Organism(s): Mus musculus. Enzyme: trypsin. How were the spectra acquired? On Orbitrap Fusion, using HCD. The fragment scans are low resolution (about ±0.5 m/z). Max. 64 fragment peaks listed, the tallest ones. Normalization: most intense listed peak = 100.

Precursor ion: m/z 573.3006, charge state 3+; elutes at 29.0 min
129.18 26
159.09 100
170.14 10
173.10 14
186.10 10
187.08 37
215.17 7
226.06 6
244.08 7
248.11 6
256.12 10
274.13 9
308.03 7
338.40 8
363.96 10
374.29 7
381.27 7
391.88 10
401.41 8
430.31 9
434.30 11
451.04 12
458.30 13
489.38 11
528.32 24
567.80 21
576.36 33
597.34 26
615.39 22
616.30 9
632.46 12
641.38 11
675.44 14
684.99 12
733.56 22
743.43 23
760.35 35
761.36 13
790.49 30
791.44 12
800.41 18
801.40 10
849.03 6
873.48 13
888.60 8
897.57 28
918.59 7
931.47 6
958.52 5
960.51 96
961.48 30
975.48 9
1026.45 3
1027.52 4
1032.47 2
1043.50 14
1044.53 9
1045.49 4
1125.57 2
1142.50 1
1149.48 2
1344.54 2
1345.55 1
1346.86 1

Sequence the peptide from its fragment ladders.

Precursor m/z 573.3006, charge 3+, neutral mass 1716.880 Da.

y ladder, read from the C-terminal end, beginning with water plus a proton (19.018):
y? 374.29: +355.27 = a gap of unknown composition
y? 489.38: +115.09 = D
y? 576.36: +86.98 = S
y? 675.44: +99.08 = V
y? 790.49: +115.05 = D
y? 918.59: +128.10 = K/Q
y? 975.48: +56.89 = G
Step from the final y ion to the whole peptide (MH+): 742.41 = a gap of unknown composition

Reading the b ions from the N-terminus, with a proton (1.007) as the start:
b? 381.27: +380.26 = a gap of unknown composition
b? 528.32: +147.05 = F
b? 615.39: +87.07 = S
b? 743.43: +128.04 = K/Q
b? 800.41: +56.98 = G
b? 1043.50: +243.09 = a gap that fits D + K/Q, or E + N, or G + W, or R + S (order open)
b? 1142.50: +99.00 = V

Putting the steps together: <gap 380.26>FS(K/Q)G(K/Q)DVSD<gap 355.27>. This is not a full sequence.

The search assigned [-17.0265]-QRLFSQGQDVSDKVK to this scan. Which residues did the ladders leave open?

380.26 Da is [-17.0265]-QRL, whose residues add up to 380.217.
355.27 Da is KVK, whose residues add up to 355.258.
Total: 1716.879 Da calculated, 1716.880 Da from the precursor.

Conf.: very high, 99%
Peak annotations: {"y1-H2O": 129.18, "y6^2+": 338.40, "y3": 374.29, "b3": 381.27, "b7-H2O^2+ or y11-H2O^3+": 391.88, "y4": 489.38, "b4": 528.32, "y5": 576.36, "b5-H2O": 597.34, "b5": 615.39, "b5 iso1": 616.30, "y6": 675.44, "b6": 743.43, "y7": 790.49, "y7 iso1": 791.44, "b7": 800.41, "b7 iso1": 801.40, "y8": 918.59, "y9-NH3": 958.52, "y9": 975.48, "b9-NH3": 1026.45, "b9": 1043.50, "b9 iso1": 1044.53, "b10-NH3": 1125.57, "b10": 1142.50}